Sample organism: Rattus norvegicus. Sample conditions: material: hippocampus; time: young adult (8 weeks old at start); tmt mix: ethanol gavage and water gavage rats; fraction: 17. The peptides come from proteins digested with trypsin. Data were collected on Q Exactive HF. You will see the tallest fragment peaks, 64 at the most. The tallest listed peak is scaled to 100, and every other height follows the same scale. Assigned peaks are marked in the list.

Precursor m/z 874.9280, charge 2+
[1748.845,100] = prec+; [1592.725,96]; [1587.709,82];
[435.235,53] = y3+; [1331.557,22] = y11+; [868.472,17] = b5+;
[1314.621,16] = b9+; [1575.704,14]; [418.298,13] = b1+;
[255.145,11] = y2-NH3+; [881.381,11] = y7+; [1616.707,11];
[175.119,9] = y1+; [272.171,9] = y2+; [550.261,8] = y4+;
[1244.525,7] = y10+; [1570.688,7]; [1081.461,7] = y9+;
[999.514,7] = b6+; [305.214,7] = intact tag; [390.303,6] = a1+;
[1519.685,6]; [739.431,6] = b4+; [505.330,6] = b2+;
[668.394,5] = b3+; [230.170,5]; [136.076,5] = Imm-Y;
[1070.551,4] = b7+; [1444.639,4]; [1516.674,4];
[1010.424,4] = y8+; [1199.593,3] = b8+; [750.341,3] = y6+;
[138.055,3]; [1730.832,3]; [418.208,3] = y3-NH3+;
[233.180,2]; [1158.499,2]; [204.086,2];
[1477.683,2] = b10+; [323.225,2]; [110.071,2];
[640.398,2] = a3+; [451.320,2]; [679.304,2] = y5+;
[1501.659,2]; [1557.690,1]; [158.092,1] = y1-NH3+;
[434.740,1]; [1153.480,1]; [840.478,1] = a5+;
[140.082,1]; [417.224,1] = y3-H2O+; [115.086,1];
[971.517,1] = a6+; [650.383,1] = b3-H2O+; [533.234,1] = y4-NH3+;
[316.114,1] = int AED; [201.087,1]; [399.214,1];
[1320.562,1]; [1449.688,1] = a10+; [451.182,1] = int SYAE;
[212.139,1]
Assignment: [TMTpro]-LSYAEMAEDYPR 99%
PTMs: a TMTpro tag on the N-terminus
Formula: C71[13C]7H118N16[15N]2O25S
Bonds covered: 11 of 11
Species: Rattus norvegicus
Measured neutral mass: 1747.841 Da
Order not shown by the fragments: none